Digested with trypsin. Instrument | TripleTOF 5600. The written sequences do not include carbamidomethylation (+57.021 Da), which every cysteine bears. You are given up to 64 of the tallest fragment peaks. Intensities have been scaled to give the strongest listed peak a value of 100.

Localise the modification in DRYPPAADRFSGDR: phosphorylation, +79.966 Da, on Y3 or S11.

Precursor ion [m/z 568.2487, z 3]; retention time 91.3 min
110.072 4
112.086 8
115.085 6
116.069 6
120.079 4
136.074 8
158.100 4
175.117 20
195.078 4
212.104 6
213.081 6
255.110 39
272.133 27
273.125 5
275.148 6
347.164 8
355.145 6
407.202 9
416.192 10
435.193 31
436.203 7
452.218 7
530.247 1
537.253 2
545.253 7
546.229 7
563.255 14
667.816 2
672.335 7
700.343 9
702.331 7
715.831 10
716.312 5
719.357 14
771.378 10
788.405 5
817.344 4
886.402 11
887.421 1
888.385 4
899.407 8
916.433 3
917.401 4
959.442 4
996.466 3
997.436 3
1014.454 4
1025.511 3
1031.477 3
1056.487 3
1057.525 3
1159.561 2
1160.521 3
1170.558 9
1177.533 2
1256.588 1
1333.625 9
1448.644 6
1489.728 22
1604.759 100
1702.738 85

Supporting ion data: b3 at 435.193, b7 at 771.378 and b8 at 886.402. Fit: S11, not Y3. Modification site S11, peptide DRYPPAADRFS(+79.97)GDR.

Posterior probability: 99%
Peaks accounted for: 112.086 [immonium R-NH3] | 120.079 [immonium F] | 136.074 [immonium Y] | 175.117 [y1] | 255.110 [b2-NH3] | 272.133 [b2] | 273.125 [y2-NH3] | 347.164 [y3] | 407.202 [a3] | 416.192 [y4-H3PO4] | 435.193 [b3] | 537.253 [y10-H3PO4^2+] | 563.255 [y5-H3PO4] | 700.343 [b6] | 715.831 [b13-H3PO4^2+] | 716.312 [y12^2+] | 719.357 [y6-H3PO4] | 771.378 [b7] | 817.344 [y6] | 886.402 [b8] | 1170.558 [y11-H3PO4] | 1333.625 [y12-H3PO4] | 1489.728 [y13-H3PO4] | 1702.738 [prec]